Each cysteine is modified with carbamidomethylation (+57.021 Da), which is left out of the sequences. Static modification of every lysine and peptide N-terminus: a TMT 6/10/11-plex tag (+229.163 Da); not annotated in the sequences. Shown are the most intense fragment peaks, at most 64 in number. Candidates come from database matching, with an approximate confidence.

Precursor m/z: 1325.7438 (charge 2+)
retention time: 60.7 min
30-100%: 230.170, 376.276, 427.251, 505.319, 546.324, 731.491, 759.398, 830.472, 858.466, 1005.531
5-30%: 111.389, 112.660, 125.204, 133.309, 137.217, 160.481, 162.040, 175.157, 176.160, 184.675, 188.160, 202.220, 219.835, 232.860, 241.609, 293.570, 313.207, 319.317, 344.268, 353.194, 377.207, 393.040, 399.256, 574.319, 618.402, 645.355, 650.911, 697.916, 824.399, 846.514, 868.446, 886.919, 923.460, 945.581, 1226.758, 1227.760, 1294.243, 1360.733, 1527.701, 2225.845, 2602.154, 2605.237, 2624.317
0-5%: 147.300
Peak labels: 376.276 y1; 505.319 y2; 618.402 y3; 731.491 y4; 846.514 y5; 945.581 y6; 1226.758 y9; 377.207 b1; 697.916 y11-NH3²⁺; 427.251 b2-CH4SO; 574.319 b3-CH4SO; 645.355 b4-CH4SO; 759.398 b5-CH4SO; 858.466 b6-CH4SO; 1005.531 b7-CH4SO; 230.170 cleaved tag; 1227.760 y9+i
What it could be: {"M[Oxidation]NFANVFIGANPLAVDLLEK": "90%"}
Molecular formula: C116[13C]8H198N26[15N]2O33S; Calculated monoisotopic mass: 2649.4606 Da; Precursor mass error: +4.7 ppm; Matched intensity: 65%; Bond coverage: 8 of 19; Source protein: Mitogen-activated protein kinase 14 (Mapk14, P47811); Organism: Mus musculus; Observed mass: 2649.473 Da; Order not fixed by the main ion series: N2-N11, P12-A14

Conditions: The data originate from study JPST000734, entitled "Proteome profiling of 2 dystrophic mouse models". The sample material stems from Mus musculus. Conditions of this sample: strain: C57BL/6 background; material: tibialis anterior muscle; health: mixed: healthy and Duchenne muscular dystrophy models; time: 80 weeks of age; multiplexed genotypes: wild type, mdx, mdx52 (3 mice each); fraction: IEF fraction 51. Digestion of the proteins employed trypsin. Precursors were fragmented using HCD; instrument: Q Exactive.